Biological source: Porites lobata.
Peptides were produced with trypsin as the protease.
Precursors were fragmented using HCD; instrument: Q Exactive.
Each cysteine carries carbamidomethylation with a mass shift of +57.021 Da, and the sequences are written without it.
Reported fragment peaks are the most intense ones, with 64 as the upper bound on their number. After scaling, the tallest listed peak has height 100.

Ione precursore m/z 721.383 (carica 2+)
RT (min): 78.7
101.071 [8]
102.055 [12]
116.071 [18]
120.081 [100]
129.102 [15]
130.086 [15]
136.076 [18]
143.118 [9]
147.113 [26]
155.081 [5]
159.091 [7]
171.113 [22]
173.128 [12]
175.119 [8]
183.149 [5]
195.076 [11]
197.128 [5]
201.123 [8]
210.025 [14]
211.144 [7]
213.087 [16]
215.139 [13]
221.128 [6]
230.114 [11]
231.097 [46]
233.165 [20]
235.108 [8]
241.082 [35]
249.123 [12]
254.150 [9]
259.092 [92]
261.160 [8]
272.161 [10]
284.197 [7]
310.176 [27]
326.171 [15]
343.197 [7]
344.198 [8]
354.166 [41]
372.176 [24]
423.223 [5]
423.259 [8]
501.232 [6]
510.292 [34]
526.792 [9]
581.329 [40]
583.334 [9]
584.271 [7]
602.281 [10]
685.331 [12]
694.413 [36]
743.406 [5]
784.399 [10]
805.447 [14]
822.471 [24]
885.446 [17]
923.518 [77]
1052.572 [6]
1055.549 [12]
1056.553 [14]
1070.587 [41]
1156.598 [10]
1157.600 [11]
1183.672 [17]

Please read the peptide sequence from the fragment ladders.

Precursor (2+) at m/z 721.383: neutral mass 1440.751 Da.

Starting from water plus a proton (19.018), the y series reads from the C-terminus:
y1 147.113: +128.095 = K
y2 310.176: +163.063 = Y
y3 423.259: +113.083 = L/I
y4 510.292: +87.033 = S
y5 581.329: +71.037 = A
y6 694.413: +113.084 = L/I
y7 822.471: +128.058 = Q
y8 923.518: +101.047 = T
y9 1070.587: +147.069 = F
y10 1183.672: +113.085 = L/I
Beyond the last y ion, up to the whole peptide (MH+): 258.09 = a mass that would fit E + E

b ions: N-terminus first, starting mass one proton (1.007):
b2 259.092: +258.085 = a mass that would fit E + E
b3 372.176: +113.084 = L/I

Together the steps give (258.085 Da)LFTQLASLYK, with each open stretch written as its mass. Leu and Ile weigh the same, so both are written L.

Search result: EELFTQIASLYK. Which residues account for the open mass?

258.085: EE, 258.085 by calculation
Calculated mass 1440.750 Da; observed 1440.751 Da.

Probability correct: 99%
Identified fragments: {"147.11": "y(1)", "310.18": "y(2)", "423.26": "y(3)", "510.29": "y(4)", "581.33": "y(5)", "694.41": "y(6)", "822.47": "y(7)", "923.52": "y(8)", "1070.59": "y(9)", "1183.67": "y(10)", "259.09": "b(2)", "372.18": "b(3)", "129.10": "y(1)-H2O", "130.09": "y(1)-NH3", "805.45": "y(7)-NH3", "1052.57": "y(9)-H2O", "526.79": "y(9)-H2O²⁺", "583.33": "y(10)-H2O²⁺", "241.08": "b(2)-H2O", "354.17": "b(3)-H2O", "501.23": "b(4)-H2O", "602.28": "b(5)-H2O", "102.06": "a(1)", "231.10": "a(2)", "173.13": "int. SL-CO", "201.12": "int. SL", "221.13": "int. FT-CO", "230.11": "int. TQ", "233.17": "int. LF-CO", "249.12": "int. FT", "254.15": "int. IAS-H2O", "261.16": "int. LF", "272.16": "int. IAS", "343.20": "int. TQI", "101.07": "imm(Q)", "120.08": "imm(F)", "136.08": "imm(Y)"}
Further peaks fit a co-eluting peptide: VALTGLTVAEYFR (2+), giving b(2) 171.11, y(1) 175.12, b(3) 284.20, y(5) 685.33, y(6) 784.40, y(7) 885.45, y(9) 1055.55, y(10) 1156.60